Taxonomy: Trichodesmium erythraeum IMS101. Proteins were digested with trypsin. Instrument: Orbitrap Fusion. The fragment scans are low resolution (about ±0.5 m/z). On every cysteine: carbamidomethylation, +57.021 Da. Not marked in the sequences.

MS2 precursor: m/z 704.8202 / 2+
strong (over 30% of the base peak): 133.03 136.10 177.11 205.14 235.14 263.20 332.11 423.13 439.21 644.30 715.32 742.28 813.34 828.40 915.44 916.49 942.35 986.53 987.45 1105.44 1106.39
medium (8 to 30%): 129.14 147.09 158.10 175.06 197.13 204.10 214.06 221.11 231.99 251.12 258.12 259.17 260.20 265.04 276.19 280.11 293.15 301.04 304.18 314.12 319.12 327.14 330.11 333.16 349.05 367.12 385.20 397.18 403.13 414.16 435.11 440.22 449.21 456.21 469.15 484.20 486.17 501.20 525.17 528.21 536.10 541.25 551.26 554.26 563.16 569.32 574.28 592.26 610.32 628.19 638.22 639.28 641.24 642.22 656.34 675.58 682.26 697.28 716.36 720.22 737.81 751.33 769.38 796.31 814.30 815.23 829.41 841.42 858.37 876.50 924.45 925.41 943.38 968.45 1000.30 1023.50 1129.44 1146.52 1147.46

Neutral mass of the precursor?
The m/z less the proton mass (1.00728), all multiplied by 2, is 1407.626 Da.

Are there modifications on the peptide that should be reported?
No, none to report.

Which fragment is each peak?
{"147.09": "y1+", "260.20": "y2+", "397.18": "y3+", "484.20": "y4+", "644.30": "y5+", "715.32": "y6+", "828.40": "y7+", "915.44": "y8+", "986.53": "y9+", "1146.52": "y10+", "263.20": "b2+", "423.13": "b3+", "697.28": "y6-H2O+", "968.45": "y9-H2O+", "563.16": "b5-H2O+", "235.14": "a2+", "716.36": "y6+ isotope", "829.41": "y7+ isotope", "916.49": "y8+ isotope", "987.45": "y9+ isotope", "1147.46": "y10+ isotope"}

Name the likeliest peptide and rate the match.
DFCASIACSHLK - 0.99